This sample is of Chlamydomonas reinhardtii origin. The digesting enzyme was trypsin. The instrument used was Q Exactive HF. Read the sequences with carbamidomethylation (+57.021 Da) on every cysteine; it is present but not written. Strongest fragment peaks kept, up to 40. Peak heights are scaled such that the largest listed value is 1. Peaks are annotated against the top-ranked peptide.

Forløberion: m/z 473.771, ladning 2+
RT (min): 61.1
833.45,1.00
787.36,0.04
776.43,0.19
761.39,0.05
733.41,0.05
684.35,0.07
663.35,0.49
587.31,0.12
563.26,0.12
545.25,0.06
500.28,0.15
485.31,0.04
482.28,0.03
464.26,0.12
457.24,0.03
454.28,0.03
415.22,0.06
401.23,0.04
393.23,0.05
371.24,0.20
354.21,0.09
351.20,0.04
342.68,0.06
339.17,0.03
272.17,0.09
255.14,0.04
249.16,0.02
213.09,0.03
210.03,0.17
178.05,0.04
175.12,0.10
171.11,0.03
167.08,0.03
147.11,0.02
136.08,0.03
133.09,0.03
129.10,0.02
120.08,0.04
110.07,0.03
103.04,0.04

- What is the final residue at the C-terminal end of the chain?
  The residue is arginine (R).

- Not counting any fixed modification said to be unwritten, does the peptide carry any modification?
  No reportable modification.

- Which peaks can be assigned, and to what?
  175.12: y1 +R, 371.24: y3 +PV, 500.28: y4 +E, 663.35: y5 +Y, 776.43: y6 +L, 833.45: y7 +G, 171.11: b2 +IG, 354.21: y3-NH3, 482.28: y4-H2O, 136.08: Y immonium

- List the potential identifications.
  IGLYEPVR - 99%

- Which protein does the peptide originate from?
  Uncharacterized protein (CHLRE_06g278750v5, A8J1X0), residues 88 to 95.

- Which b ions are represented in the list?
  b2.

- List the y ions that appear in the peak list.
  y1, y3, y4, y5, y6 and y7.